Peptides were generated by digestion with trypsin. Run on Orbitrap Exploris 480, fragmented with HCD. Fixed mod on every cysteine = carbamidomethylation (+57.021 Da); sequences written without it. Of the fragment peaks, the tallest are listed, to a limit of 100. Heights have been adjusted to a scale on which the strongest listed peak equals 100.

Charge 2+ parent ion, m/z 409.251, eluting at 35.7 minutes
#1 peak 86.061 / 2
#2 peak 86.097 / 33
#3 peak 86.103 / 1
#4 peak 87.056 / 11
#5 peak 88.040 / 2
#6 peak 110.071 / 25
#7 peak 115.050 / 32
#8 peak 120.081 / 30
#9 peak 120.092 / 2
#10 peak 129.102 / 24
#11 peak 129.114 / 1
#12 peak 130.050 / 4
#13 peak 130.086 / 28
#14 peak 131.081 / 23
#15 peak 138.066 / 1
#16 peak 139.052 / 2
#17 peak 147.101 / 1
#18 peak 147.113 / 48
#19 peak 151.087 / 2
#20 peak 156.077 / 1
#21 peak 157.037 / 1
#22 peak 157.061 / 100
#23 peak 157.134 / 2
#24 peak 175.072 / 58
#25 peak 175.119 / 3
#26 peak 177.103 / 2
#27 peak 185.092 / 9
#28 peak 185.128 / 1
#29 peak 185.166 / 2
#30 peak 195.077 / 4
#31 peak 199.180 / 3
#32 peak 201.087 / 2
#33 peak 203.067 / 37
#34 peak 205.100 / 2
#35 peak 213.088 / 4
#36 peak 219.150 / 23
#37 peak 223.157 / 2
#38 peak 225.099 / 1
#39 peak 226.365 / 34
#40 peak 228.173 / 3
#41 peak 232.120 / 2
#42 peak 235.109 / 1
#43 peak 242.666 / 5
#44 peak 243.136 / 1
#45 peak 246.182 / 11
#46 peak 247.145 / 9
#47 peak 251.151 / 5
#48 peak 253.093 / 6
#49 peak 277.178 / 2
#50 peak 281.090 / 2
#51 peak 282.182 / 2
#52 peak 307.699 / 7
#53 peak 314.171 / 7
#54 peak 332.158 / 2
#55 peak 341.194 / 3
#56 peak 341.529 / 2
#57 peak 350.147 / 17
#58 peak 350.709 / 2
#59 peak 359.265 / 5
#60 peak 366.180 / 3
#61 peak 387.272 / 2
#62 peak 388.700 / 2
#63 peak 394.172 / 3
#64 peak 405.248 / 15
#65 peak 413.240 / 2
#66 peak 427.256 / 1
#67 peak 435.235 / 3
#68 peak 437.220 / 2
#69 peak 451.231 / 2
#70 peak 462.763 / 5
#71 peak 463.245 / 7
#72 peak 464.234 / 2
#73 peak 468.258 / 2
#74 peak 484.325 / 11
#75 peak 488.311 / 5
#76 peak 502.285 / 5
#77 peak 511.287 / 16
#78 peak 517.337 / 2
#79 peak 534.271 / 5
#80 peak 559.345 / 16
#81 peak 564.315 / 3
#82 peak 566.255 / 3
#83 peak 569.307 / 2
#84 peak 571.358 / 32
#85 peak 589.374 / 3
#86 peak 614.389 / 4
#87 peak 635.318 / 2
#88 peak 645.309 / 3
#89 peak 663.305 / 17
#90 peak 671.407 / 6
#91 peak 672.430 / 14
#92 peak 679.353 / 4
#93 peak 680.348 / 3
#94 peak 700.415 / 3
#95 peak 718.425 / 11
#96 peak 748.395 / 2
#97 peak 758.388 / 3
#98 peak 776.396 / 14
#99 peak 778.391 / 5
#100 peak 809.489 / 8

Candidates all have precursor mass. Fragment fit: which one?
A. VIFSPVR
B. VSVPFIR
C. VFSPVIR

The peptide is VFSPVIR (C). b and y ion matches: 2 for A, 2 for B and 7 for C.

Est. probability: 98%
Fragment matches:
86.10: imm. L/I
120.08: imm. F
129.11: imm. R
175.12: y1
219.15: a2
242.67: y4++
247.15: b2
277.18: y5-H2O++
350.71: y6-H2O++
387.27: y3
484.33: y4
571.36: y5
700.42: y6-H2O
718.43: y6
Another precursor seems to contribute: SDPDHLAELVK, 3+, precursor 408.55. Ions: y1 147.11, b2 203.07, y2 246.18, y3 359.27, y4 488.31, y5 559.35, y6 672.43, y7 809.49